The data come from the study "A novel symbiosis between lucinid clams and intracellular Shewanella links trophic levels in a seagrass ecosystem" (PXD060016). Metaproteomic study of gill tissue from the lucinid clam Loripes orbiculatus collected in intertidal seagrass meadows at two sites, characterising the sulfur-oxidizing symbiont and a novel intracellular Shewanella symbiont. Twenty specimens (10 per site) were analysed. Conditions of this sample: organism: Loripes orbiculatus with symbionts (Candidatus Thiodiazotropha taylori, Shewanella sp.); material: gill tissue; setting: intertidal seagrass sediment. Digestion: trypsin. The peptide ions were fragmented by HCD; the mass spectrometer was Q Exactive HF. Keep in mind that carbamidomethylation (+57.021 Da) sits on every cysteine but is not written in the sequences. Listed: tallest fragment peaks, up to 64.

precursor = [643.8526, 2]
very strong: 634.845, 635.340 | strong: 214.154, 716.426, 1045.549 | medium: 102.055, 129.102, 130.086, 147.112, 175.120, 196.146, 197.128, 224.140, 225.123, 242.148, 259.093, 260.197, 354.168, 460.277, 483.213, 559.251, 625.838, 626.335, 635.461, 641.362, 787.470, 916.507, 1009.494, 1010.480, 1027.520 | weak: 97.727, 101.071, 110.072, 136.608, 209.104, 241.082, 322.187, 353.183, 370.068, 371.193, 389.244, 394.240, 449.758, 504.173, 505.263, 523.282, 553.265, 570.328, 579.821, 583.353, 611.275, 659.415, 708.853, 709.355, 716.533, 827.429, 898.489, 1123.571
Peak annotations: 147.112 [y1] | 260.197 [y2] | 389.244 [y3] | 460.277 [y4] | 659.415 [y6] | 716.426 [y7] | 787.470 [y8] | 394.240 [y8^2] | 916.507 [y9] | 1045.549 [y10] | 523.282 [y10^2] | 579.821 [y11^2] | 242.148 [b2] | 371.193 [b3] | 827.429 [b8] | 1027.520 [b10] | 129.102 [y1-H2O] | 130.086 [y1-NH3] | 898.489 [y9-H2O] | 449.758 [y9-H2O^2] | 224.140 [b2-H2O] | 225.123 [b2-NH3] | 353.183 [b3-H2O] | 354.168 [b3-NH3] | 483.213 [b4-NH3] | 553.265 [b5-H2O] | 611.275 [b6-NH3] | 1009.494 [b10-H2O] | 1010.480 [b10-NH3] | 1123.571 [b11-NH3] | 101.071 [a1] | 214.154 [a2] | 634.845 [precursor-H2O^2] | 635.340 [precursor-NH3^2] | 241.082 [int. EE-H2O] | 259.093 [int. EE] | 102.055 [Imm-E]
ID: QLEEAGAKAEIK
ID confidence: 0.99
Modified residues: none; Elemental formula: C55H95N15O20; Mass error: +2.2 ppm; Bond coverage: 10 of 11; Protein: Large ribosomal subunit protein bL12 (rplL, A0A9E4P6X4); Location: 115-126; Precursor neutral mass: 1285.691 Da; Residues whose order the peaks leave open: A7-K8